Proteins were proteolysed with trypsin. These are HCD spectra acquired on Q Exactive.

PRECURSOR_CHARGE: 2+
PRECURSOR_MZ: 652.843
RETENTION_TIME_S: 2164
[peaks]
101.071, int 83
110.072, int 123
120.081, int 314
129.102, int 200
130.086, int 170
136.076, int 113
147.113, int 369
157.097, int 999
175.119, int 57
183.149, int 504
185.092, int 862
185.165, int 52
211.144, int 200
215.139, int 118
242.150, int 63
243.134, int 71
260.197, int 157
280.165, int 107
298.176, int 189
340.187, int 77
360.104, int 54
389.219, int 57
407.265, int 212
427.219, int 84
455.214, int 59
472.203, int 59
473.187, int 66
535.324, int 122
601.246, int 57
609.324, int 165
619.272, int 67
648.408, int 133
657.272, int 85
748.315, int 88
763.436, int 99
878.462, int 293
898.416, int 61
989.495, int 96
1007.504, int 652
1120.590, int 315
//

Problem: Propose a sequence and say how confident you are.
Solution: {"SPIEDDIQFIK": "99%"}

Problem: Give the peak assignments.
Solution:
| m/z | ion |
|---|---|
| 101.071 | imm. Q |
| 120.081 | imm. F |
| 129.102 | y1-18 |
| 130.086 | y1-17 |
| 147.113 | y1 |
| 157.097 | a2 |
| 183.149 | internal-PI-28 |
| 185.092 | b2 |
| 211.144 | internal-PI |
| 215.139 | internal-IE-28 |
| 242.150 | internal-IQ |
| 243.134 | internal-IE |
| 260.197 | y2 |
| 280.165 | b3-18 |
| 298.176 | b3 |
| 340.187 | internal-PIE |
| 360.104 | internal-EDD |
| 389.219 | internal-IQF |
| 407.265 | y3 |
| 427.219 | b4 |
| 455.214 | internal-PIED |
| 472.203 | internal-DDIQ |
| 473.187 | internal-IEDD |
| 535.324 | y4 |
| 609.324 | y10^2 |
| 648.408 | y5 |
| 657.272 | b6 |
| 763.436 | y6 |
| 878.462 | y7 |
| 898.416 | b8 |
| 989.495 | y8-18 |
| 1007.504 | y8 |
| 1120.590 | y9 |

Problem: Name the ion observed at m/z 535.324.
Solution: Peak m/z 535.324 -> y4: the last 4 residues (QFIK), charge 1+.

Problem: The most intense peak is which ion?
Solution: The ion at m/z 157.097 is a2, corresponding to the first 2 residues (SP), charge 1+, minus CO.

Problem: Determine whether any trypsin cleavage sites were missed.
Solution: No missed sites.